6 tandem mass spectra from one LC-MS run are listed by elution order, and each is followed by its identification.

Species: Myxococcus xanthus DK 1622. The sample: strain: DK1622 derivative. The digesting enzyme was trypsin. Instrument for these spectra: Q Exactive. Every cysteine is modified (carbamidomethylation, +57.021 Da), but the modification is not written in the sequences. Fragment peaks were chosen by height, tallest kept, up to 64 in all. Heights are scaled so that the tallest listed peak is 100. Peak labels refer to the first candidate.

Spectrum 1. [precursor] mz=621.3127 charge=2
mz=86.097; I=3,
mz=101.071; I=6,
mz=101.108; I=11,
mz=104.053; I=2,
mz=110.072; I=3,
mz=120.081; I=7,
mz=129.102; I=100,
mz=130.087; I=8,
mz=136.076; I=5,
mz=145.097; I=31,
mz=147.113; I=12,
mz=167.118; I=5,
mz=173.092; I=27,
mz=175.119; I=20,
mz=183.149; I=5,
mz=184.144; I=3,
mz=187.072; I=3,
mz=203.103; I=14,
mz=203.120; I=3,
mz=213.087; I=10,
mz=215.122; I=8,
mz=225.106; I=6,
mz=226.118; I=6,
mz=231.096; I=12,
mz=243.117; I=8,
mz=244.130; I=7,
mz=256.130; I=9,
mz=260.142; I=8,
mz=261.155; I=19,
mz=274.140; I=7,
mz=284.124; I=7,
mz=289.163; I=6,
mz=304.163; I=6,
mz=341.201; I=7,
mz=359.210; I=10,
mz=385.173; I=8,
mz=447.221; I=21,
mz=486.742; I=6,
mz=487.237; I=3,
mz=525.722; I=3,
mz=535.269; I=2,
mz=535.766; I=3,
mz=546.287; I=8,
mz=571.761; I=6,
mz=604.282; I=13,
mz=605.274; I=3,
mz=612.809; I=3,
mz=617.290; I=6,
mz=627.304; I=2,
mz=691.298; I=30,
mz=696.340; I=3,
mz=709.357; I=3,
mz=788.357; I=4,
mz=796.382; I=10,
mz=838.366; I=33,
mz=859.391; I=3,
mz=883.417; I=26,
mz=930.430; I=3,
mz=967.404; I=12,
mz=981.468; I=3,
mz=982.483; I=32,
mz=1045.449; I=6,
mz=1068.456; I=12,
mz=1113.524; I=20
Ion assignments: {"y1": 147.113, "y2": 261.155, "y4": 447.221, "y5": 546.287, "y6": 709.357, "y7": 796.382, "y8": 883.417, "y9": 982.483, "y10": 1113.524, "b2": 260.142, "b3": 359.210, "b6": 696.340, "b9": 981.468, "y1-H2O": 129.102, "y1-NH3": 130.087, "y2-NH3": 244.130, "b2-NH3": 243.117, "b3-H2O": 341.201, "a1": 101.108, "VSS-H2O internal": 256.130, "VSS internal": 274.140, "M immonium": 104.053, "Y immonium": 136.076}
Top candidate: KMVSSYVGENK
How sure: confident, 99%
Lower-ranked matches: none
Chemical formula: C53H88N14O18S; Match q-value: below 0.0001; Protein: 3-oxoacid CoA-transferase family, subunit A (MXAN_3790, Q1D5V1); Protein's organism: Myxococcus xanthus
Likely interfering peptide: VPDAAGNPTDER (2+, m/z 621.29): y1 175.119, y2 304.163, y5 617.290, y7 788.357, y8 859.391, y9 930.430, y10 1045.449

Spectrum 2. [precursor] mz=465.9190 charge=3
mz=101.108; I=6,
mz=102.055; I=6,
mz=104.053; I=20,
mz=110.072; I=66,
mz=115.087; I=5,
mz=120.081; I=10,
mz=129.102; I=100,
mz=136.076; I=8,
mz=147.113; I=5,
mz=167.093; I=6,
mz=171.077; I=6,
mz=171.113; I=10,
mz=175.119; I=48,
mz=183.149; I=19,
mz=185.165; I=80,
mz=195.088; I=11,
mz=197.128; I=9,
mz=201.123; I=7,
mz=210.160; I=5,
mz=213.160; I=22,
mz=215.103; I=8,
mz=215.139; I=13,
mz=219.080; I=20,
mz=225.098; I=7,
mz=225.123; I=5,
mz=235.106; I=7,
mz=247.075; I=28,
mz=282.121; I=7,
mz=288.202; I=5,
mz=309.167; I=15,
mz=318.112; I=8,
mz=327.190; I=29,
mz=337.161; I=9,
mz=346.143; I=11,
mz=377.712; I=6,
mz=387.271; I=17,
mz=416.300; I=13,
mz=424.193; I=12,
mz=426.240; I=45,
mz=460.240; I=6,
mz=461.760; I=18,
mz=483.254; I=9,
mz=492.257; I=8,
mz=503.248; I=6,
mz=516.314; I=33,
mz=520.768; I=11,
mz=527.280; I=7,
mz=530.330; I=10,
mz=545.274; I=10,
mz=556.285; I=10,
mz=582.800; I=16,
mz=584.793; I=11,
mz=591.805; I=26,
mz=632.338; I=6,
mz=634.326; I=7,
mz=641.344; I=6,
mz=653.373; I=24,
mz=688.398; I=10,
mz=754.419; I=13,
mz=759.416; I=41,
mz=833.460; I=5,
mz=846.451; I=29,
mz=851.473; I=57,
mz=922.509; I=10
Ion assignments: {"y1": 175.119, "y2": 288.202, "y3": 387.271, "y4": 516.314, "y5": 653.373, "y5++": 327.190, "y6": 754.419, "y6++": 377.712, "y7": 851.473, "y7++": 426.240, "y8": 922.509, "y8++": 461.760, "y9++": 527.280, "y10++": 584.793, "y11++": 634.326, "b5": 545.274, "y7-H2O": 833.460, "b2-H2O": 210.160, "a1": 101.108, "p-NH3+++": 460.240, "VL-CO internal": 185.165, "VL internal": 213.160, "VD internal": 215.103, "DM-CO internal": 219.080, "DM internal": 247.075, "DMA internal": 318.112, "VDM internal": 346.143, "E immonium": 102.055, "M immonium": 104.053, "H immonium": 110.072}
Top candidate: KVDMAPTHEVLR
How sure: confident, 99%
Lower-ranked matches: none
Chemical formula: C60H102N18O18S; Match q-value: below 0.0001; Protein: Lipoprotein (MXAN_2792, Q1D8L4); Protein's organism: Myxococcus xanthus

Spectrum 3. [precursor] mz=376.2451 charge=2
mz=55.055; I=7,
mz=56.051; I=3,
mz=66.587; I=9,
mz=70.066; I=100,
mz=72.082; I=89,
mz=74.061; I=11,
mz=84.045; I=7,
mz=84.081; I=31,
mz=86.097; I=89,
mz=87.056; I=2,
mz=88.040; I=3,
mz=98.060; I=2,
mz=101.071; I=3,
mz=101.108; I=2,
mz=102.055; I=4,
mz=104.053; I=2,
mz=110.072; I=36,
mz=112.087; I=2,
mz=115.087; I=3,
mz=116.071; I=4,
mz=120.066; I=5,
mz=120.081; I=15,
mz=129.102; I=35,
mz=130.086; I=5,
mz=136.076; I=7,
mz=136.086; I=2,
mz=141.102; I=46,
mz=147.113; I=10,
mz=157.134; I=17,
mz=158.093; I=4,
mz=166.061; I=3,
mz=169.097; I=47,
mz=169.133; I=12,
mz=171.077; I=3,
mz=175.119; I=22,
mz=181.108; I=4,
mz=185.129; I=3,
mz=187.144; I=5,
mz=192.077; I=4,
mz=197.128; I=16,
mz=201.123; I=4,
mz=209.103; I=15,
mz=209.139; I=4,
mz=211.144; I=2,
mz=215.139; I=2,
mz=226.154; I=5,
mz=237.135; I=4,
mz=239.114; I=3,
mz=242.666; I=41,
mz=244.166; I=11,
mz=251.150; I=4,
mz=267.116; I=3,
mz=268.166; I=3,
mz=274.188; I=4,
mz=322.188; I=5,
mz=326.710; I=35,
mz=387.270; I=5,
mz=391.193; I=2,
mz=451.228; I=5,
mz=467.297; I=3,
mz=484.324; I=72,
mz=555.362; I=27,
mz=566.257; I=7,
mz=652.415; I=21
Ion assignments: {"y1": 175.119, "y2": 274.188, "y3": 387.270, "y4": 484.324, "y4++": 242.666, "y5": 555.362, "y6": 652.415, "y6++": 326.710, "b2": 197.128, "b3": 268.166, "y1-NH3": 158.093, "y4-NH3": 467.297, "a2": 169.133, "PA-CO internal": 141.102, "PA internal": 169.097, "PL internal": 211.144, "P immonium": 70.066, "V immonium": 72.082, "L/I immonium": 86.097, "R-NH3 immonium": 112.087}
Top candidate: VPAPLVR
How sure: confident, 99%
Lower-ranked matches: none
Chemical formula: C35H62N10O8; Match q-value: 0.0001

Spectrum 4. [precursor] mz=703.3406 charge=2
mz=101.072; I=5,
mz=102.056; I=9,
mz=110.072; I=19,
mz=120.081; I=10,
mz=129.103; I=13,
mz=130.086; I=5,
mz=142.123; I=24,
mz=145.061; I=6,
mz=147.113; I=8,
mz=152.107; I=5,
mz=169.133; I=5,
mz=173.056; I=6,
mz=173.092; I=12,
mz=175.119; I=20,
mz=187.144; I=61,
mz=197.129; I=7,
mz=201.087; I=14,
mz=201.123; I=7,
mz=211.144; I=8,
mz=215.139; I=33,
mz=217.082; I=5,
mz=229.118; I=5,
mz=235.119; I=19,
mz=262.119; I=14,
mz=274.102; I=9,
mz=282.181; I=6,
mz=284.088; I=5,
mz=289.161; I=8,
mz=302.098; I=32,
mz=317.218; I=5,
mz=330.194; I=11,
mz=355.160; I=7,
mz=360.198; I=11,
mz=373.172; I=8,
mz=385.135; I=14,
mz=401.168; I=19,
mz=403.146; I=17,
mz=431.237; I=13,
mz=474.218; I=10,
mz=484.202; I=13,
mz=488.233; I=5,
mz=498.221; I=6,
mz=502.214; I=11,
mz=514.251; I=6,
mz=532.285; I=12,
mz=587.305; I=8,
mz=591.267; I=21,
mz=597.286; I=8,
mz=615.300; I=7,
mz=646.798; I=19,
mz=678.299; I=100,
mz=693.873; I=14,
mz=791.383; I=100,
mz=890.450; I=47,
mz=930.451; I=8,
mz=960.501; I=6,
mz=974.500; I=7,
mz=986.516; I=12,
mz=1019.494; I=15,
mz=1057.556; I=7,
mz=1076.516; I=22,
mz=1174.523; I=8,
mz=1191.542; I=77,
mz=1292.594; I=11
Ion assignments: {"y1": 175.119, "y2": 289.161, "y3": 360.198, "y4": 431.237, "y5": 591.267, "y6": 678.299, "y7": 791.383, "y8": 890.450, "y9": 1019.494, "y10": 1076.516, "y11": 1191.542, "y12": 1292.594, "y12++": 646.798, "b2": 215.139, "b6": 615.300, "y11-NH3": 1174.523, "b2-H2O": 197.129, "b5-H2O": 498.221, "b6-H2O": 597.286, "a2": 187.144, "a6": 587.305, "DG-CO internal": 145.061, "DG internal": 173.056, "LS internal": 201.123, "TD internal": 217.082, "EV internal": 229.118, "TDG internal": 274.102, "DGE-H2O internal": 284.088, "DGE internal": 302.098, "DGEV internal": 401.168, "TDGE internal": 403.146, "E immonium": 102.056}
Top candidate: ITDGEVLSCAANR
How sure: confident, 99%
Lower-ranked matches: none
Chemical formula: C56H96N18O22S; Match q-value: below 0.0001; Protein: Uncharacterized protein (MXAN_4150, Q1D4U8); Protein's organism: Myxococcus xanthus

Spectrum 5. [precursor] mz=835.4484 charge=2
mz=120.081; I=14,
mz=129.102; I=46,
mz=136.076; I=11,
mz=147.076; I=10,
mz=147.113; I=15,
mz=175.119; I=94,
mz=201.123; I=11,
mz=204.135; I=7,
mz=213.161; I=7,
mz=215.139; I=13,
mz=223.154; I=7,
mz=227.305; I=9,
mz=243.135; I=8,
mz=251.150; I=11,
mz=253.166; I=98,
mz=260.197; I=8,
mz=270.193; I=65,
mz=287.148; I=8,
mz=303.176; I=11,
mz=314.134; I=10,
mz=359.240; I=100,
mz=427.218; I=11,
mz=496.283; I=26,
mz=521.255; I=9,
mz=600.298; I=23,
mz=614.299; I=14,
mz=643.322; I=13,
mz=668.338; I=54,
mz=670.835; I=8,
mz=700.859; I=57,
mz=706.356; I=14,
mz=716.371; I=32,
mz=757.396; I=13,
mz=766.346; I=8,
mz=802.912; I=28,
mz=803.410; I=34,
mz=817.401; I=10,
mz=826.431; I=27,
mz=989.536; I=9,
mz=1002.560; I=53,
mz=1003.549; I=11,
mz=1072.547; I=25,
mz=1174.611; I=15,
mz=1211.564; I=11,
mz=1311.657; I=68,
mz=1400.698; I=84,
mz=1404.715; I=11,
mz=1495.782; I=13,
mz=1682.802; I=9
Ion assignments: {"y1": 175.119, "y3": 359.240, "y10": 1002.560, "y12": 1174.611, "y14": 1400.698, "y14++": 700.859, "b2": 270.193, "b4": 496.283, "b6": 668.338, "b13": 1311.657, "b15": 1495.782, "y13-H2O++": 643.322, "b2-NH3": 253.166, "p-H2O++": 826.431}
Top candidate: LRPEGDVSGLATDIAR
How sure: probable, 90%
Lower-ranked matches: none
Chemical formula: C70H120N22O25; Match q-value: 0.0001; Protein: ParBC domain-containing protein (padC, Q1D3H3); Protein's organism: Myxococcus xanthus

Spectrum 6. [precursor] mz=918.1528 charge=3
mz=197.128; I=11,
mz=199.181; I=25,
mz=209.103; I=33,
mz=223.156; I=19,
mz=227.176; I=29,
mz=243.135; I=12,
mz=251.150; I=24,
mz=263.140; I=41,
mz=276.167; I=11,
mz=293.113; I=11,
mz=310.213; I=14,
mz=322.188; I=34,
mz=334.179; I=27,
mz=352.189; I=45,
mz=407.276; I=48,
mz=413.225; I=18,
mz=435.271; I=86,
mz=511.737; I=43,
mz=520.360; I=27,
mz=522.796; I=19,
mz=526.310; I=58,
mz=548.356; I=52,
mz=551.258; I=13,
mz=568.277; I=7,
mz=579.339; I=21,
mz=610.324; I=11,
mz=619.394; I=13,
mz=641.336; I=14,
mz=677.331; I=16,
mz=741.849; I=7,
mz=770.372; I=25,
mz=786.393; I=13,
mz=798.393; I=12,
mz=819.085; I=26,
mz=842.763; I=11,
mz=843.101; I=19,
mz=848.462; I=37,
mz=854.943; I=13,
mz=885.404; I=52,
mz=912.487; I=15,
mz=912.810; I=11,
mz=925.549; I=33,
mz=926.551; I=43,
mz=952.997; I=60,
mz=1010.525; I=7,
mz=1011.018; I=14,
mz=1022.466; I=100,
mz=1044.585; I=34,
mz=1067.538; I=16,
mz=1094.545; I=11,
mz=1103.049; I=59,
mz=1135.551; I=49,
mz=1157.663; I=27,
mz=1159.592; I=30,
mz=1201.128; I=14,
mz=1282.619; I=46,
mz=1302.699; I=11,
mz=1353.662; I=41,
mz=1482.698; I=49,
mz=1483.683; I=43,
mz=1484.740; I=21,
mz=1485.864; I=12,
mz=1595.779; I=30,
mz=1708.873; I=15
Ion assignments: {"y2": 276.167, "y3": 413.225, "y4": 526.310, "y5": 641.336, "y6": 770.372, "y7": 885.404, "y8": 1022.466, "y8++": 511.737, "y9": 1135.551, "y9++": 568.277, "y10": 1282.619, "y11": 1353.662, "y11++": 677.331, "y12": 1482.698, "y12++": 741.849, "y13": 1595.779, "y13++": 798.393, "y14": 1708.873, "y14++": 854.943, "y16++": 952.997, "y18++": 1067.538, "y19++": 1103.049, "y20++": 1159.592, "y21+++": 819.085, "y22+++": 842.763, "b2": 227.176, "b4": 435.271, "b5": 548.356, "b6": 619.394, "b8": 848.462, "b10": 1044.585, "b10++": 522.796, "b11": 1157.663, "b11++": 579.339, "y19-NH3++": 1094.545, "a2": 199.181, "a4": 407.276, "a5": 520.360, "PV internal": 197.128, "AH internal": 209.103, "HI-CO internal": 223.156, "IE internal": 243.135, "HI internal": 251.150, "PVL internal": 310.213, "LAH internal": 322.188, "y22+++ iso1": 843.101}
Top candidate: LLAHIANDPVLIEAFLHDEDIHTR
How sure: confident, 99%
Lower-ranked matches: none
Chemical formula: C124H194N34O37; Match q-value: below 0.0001; Protein: DNA polymerase I (polA, Q1D7R1); Protein's organism: Myxococcus xanthus